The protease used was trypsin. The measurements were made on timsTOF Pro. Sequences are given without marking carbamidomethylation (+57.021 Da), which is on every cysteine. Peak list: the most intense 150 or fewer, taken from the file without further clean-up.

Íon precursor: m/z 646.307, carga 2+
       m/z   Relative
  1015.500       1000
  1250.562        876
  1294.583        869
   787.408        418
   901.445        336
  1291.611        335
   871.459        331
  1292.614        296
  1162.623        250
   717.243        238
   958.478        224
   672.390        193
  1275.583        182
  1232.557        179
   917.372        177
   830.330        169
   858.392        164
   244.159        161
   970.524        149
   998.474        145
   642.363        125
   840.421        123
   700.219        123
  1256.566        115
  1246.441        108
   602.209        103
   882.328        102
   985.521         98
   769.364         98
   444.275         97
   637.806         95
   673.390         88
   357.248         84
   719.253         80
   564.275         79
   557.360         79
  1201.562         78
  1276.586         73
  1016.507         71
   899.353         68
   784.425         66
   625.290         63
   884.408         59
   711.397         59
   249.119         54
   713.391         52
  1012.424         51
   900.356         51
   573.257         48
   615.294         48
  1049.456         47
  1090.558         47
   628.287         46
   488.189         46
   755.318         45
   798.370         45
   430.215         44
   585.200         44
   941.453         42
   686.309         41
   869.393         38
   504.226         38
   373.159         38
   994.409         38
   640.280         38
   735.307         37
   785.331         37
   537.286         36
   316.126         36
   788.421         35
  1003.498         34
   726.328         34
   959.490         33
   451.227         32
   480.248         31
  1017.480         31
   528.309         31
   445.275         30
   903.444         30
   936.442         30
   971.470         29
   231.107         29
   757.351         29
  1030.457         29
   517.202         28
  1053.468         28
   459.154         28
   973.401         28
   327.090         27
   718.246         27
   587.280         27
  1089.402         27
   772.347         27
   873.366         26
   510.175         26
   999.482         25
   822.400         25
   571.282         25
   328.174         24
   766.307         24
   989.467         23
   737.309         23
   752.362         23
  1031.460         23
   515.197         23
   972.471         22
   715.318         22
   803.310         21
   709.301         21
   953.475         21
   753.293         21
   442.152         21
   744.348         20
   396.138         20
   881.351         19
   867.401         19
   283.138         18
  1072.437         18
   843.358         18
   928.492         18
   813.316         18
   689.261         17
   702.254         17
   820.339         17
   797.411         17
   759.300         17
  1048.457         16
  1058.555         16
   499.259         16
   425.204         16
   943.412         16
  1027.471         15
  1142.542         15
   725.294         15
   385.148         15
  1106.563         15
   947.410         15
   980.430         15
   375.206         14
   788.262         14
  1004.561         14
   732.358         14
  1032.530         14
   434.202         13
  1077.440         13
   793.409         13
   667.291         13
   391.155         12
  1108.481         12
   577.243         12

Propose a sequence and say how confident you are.
EFGGNDDLSLPK
Confidence: 99%

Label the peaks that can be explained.
244.16 [y(2)], 249.12 [a(2)], 316.13 [b(3)-H2O], 357.25 [y(3)], 391.16 [b(4)], 444.28 [y(4)], 445.28 [y(4) M+1], 451.23 [y(8)^2], 557.36 [y(5)], 602.21 [b(6)-H2O], 637.81 [p-NH3^2], 672.39 [y(6)], 673.39 [y(6) M+1], 717.24 [b(7)-H2O], 718.25 [b(7)-H2O M+1], 787.41 [y(7)], 830.33 [b(8)-H2O], 901.45 [y(8)], 917.37 [b(9)-H2O], 941.45 [y(9)-NH3], 958.48 [y(9)], 959.49 [y(9) M+1], 998.47 [y(10)-NH3], 999.48 [y(10)-NH3 M+1], 1015.50 [y(10)], 1016.51 [y(10) M+1], 1030.46 [b(10)-H2O], 1031.46 [b(10)-H2O M+1], 1048.46 [b(10)], 1291.61 [p], 1292.61 [p M+1]